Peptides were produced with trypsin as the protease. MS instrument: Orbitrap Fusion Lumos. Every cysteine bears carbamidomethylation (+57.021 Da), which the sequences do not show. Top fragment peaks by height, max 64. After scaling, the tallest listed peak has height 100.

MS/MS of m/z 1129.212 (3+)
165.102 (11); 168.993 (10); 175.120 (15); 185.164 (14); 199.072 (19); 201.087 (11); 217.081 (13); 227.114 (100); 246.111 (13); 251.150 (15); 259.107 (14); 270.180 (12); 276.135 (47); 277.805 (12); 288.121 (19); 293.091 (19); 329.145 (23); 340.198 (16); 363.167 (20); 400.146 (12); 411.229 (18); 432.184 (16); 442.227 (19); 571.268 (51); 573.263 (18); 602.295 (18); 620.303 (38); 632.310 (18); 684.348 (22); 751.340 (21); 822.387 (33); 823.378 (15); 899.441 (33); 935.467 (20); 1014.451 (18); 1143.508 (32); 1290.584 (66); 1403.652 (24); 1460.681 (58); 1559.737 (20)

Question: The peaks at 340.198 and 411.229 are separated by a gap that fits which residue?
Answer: Here the gap is 71.031, a match for alanine (A) with its residue mass of 71.037.

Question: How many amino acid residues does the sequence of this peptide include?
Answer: A total of 31 residues.

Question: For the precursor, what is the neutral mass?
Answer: Result 3384.614 Da; calc: (m/z − 1.00728) × 3.

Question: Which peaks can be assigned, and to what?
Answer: y2 +HA at 227.114, y3 +I at 340.198, y4 +A at 411.229, y5 +C at 571.268, y6 +L at 684.348, y8 +TN at 899.441, y9 +D at 1014.451, y10 +E at 1143.508, y11 +F at 1290.584, y12 +L at 1403.652, y13 +G at 1460.681, y14 +V at 1559.737, b2 +FQ at 276.135, b3 +S at 363.167, b6 +SAV at 620.303, b7 +M at 751.340, b8 +A at 822.387, b9 +L at 935.467, b2-NH3 at 259.107, b4-H2O at 432.184, b6-H2O at 602.295, int(SE-H2O) at 199.072, int(EA) at 201.087, int(SE) at 217.081, int(IH) at 251.150, int(LVG) at 270.180, int(EAS) at 288.121, int(QEA) at 329.145, int(ALQE) at 442.227

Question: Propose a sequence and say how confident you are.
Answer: FQSSAVMALQEASEAYLVGLFEDTNLCAIHA
P(correct): 0.99
Competing matches: none